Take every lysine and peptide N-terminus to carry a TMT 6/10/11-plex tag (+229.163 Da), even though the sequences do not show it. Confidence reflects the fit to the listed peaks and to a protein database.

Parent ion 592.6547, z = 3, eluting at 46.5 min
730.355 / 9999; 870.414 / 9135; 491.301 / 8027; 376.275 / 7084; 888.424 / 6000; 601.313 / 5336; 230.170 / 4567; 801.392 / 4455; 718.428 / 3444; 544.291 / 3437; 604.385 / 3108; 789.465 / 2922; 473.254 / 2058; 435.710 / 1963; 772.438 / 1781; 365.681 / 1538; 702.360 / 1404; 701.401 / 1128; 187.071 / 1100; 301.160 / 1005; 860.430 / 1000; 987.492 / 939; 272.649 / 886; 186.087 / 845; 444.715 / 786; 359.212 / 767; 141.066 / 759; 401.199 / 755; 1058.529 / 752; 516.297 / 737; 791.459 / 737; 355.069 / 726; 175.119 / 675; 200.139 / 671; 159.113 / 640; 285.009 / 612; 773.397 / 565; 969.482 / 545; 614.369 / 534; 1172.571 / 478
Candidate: ENAGEASVANLDK 0.99
Mods: only the fixed ones
Elemental formula: C69[13C]8H128N18[15N]2O27
Calculated mass: 1774.9467 Da
Explained intensity: 87%
Cleavages seen: 12 of 12
Measured neutral mass: 1774.942 Da
Residues whose order the peaks leave open: none
Peak labels: 186.087 (int. NA) | 187.071 (int. GE) | 230.170 (cleaved tag) | 359.212 (b1) | 376.275 (y1) | 473.254 (b2) | 491.301 (y2) | 516.297 (a3) | 544.291 (b3) | 601.313 (b4) | 604.385 (y3) | 701.401 (y4-NH3) | 702.360 (a5) | 718.428 (y4) | 730.355 (b5) | 772.438 (y5-NH3) | 773.397 (a6) | 789.465 (y5) | 801.392 (b6) | 860.430 (a7) | 870.414 (b7-H2O) | 888.424 (b7) | 969.482 (b8-H2O) | 987.492 (b8) | 1058.529 (b9) | 1172.571 (b10)

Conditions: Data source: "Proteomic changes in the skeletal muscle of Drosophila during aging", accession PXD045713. Sample species: Drosophila melanogaster. Conditions of this sample: run type: fraction series; strain: w1118; material: thorax (skeletal muscle), male; mixed conditions: age 1 week and 8 weeks; fraction: 4. The digest was prepared with trypsin. Spectra were recorded on Orbitrap Fusion using HCD fragmentation.